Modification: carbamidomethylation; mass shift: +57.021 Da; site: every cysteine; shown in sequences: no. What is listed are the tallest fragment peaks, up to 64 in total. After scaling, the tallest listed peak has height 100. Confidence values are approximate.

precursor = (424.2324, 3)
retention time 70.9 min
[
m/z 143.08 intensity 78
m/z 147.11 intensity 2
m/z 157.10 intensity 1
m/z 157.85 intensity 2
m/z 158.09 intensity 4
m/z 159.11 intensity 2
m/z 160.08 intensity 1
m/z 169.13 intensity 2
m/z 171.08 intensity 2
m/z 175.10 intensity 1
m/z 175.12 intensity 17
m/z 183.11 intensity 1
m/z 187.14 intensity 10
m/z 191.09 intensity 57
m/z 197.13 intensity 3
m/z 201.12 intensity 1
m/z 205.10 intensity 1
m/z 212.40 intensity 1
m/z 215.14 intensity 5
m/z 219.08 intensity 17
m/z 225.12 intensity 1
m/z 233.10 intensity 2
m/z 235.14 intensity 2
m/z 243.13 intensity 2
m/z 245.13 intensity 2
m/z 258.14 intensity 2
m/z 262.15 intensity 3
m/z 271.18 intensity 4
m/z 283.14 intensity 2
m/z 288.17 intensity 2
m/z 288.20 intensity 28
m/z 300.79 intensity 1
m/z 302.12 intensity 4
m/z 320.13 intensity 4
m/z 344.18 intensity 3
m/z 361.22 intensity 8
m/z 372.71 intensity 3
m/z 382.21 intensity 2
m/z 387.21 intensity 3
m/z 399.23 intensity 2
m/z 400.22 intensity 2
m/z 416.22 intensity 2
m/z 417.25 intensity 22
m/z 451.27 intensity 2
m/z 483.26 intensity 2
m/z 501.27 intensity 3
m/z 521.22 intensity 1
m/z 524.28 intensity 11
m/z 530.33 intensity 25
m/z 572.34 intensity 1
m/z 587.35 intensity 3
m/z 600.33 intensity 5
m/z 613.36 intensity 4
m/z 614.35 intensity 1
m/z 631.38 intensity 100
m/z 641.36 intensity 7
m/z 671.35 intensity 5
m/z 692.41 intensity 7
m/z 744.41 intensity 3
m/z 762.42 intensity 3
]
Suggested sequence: KEGVSVFYVSR
Confidence in the match: probable
Modified residues: none
Chemical formula: C58H91N15O17
Monoisotopic mass: 1269.6717 Da
Error: +2.9 ppm
Explained intensity: 13%
Backbone bonds with an ion: 7 of 10
Species: Rattus norvegicus
Fragment ions: 158.09 = y(1)-17 | 175.12 = y(1) | 245.13 = y(2)-17 | 258.14 = b(2) | 262.15 = y(2) | 361.22 = y(3) | 483.26 = b(5)-18 | 501.27 = b(5) | 524.28 = y(4) | 572.34 = a(6) | 600.33 = b(6) | 671.35 = y(5)

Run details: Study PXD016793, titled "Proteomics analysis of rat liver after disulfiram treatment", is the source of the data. The sample under study is from Rattus norvegicus. Liver homogenized in sodium deoxycholate buffer, reduced/alkylated (TCEP, chloroacetamide), trypsin digested, SDB-RPS StageTip cleanup; nanoLC C18 120 min gradient, Q Exactive HF-X DDA top20 HCD positive mode; MaxQuant LFQ. Experimental condition: strain: Sprague-Dawley; material: liver; treatment: disulfiram; dose: 100 mg/kg body weight; medium: standard diet; time: 12 weeks. Protease: trypsin. Ion dissociation was performed by HCD.